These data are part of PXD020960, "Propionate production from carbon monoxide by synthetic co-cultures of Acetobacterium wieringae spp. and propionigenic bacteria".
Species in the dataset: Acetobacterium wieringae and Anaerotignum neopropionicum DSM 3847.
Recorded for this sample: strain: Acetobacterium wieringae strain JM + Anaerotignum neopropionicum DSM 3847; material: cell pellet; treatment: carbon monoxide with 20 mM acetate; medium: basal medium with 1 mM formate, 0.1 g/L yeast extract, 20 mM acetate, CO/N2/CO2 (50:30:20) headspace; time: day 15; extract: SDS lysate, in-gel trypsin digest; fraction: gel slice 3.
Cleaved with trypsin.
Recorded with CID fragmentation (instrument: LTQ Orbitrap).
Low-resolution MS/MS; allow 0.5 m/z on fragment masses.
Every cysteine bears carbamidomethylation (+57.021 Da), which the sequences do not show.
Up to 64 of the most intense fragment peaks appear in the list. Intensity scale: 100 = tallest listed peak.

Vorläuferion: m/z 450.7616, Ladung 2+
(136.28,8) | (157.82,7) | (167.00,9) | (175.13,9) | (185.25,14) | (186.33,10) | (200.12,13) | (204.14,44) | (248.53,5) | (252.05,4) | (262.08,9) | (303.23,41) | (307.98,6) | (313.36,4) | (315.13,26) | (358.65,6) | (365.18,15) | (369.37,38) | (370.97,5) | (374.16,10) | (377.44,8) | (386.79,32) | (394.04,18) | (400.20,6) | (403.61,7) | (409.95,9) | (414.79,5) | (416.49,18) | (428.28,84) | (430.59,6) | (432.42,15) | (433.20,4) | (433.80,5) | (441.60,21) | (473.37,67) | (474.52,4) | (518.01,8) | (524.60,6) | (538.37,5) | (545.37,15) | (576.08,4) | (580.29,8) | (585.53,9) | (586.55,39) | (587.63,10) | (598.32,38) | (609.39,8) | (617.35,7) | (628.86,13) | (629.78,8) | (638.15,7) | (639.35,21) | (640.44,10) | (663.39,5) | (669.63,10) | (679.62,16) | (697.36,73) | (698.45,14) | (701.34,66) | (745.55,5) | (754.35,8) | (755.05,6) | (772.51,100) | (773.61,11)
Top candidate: GAADIGIVGK (secure)
Modifications: none; Formula: C39H69N11O13; Theoretical neutral mass: 899.5076 Da; Error: +1.1 ppm; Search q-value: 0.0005; Source protein: ATP phosphoribosyltransferase (hisG, A0A1F2PH39); Residues: 63-72; Protein's organism: Acetobacterium wieringae; Observed mass: 899.509 Da; Residues the ladder does not order: G1-A2, G6-I7
Fragment assignments:
(136.28,8) = ? | (157.82,7) = ? | (167.00,9) = ? | (175.13,9) = ? | (185.25,14) = ? | (186.33,10) = ? | (200.12,13) = b3 | (204.14,44) = y2 | (248.53,5) = ? | (252.05,4) = ? | (262.08,9) = ? | (303.23,41) = y3 | (307.98,6) = ? | (313.36,4) = ? | (315.13,26) = b4 | (358.65,6) = ? | (365.18,15) = ? | (369.37,38) = ? | (370.97,5) = ? | (374.16,10) = ? | (377.44,8) = ? | (386.79,32) = y8^2 | (394.04,18) = ? | (400.20,6) = a5 | (403.61,7) = ? | (409.95,9) = ? | (414.79,5) = ? | (416.49,18) = ? | (428.28,84) = b5 | (430.59,6) = ? | (432.42,15) = ? | (433.20,4) = ? | (433.80,5) = ? | (441.60,21) = ? | (473.37,67) = y5 | (474.52,4) = y5 13C | (518.01,8) = ? | (524.60,6) = ? | (538.37,5) = ? | (545.37,15) = ? | (576.08,4) = ? | (580.29,8) = b7-H2O | (585.53,9) = ? | (586.55,39) = y6 | (587.63,10) = y6 13C | (598.32,38) = b7 | (609.39,8) = ? | (617.35,7) = ? | (628.86,13) = ? | (629.78,8) = ? | (638.15,7) = ? | (639.35,21) = ? | (640.44,10) = ? | (663.39,5) = ? | (669.63,10) = ? | (679.62,16) = ? | (697.36,73) = b8 | (698.45,14) = b8 13C | (701.34,66) = y7 | (745.55,5) = ? | (754.35,8) = b9 | (755.05,6) = ? | (772.51,100) = y8 | (773.61,11) = y8 13C